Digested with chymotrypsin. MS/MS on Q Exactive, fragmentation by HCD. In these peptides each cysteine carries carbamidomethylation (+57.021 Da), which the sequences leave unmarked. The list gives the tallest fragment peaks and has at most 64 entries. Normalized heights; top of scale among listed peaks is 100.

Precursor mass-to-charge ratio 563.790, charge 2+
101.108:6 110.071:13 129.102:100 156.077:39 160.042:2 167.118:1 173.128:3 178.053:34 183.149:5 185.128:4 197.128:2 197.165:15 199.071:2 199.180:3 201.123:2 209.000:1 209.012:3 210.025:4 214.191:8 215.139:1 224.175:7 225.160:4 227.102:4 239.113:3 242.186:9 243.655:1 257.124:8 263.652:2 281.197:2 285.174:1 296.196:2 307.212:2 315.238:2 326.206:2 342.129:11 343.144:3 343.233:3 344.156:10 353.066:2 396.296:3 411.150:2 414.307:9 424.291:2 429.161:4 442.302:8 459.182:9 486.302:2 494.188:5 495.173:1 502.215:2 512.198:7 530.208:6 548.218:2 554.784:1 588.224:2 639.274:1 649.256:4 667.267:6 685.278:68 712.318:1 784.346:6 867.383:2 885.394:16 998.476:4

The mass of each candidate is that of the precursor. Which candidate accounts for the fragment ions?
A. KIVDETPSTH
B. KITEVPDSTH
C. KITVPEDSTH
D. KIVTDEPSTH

KITVPEDSTH, listed as C. Count the b and y ions that match: 6 for A, 9 for B, 13 for C and 9 for D.

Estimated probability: 99%
Peak assignments: 685.278 y6; 156.077 y1; 885.394 y8; 110.071 immonium H; 342.129 int. PED; 344.156 y3; 414.307 a4; 459.182 y4; 242.186 b2; 257.124 y2; 442.302 b4; 214.191 a2; 224.175 b2-H2O; 530.208 int. PEDST; 101.108 a1; 667.267 y6-H2O; 784.346 y7; 227.102 int. PE; 998.476 y9; 225.160 b2-NH3; 429.161 int. PEDS; 343.144 y6++; 343.233 b3; 173.128 int. TV-CO; 239.113 y2-H2O; 424.291 b4-H2O; 201.123 int. TV; 588.224 y5; 867.383 y8-H2O; 197.128 int. VP; 326.206 b3-NH3; 315.238 a3; 215.139 int. IT; 554.784 precursor-H2O++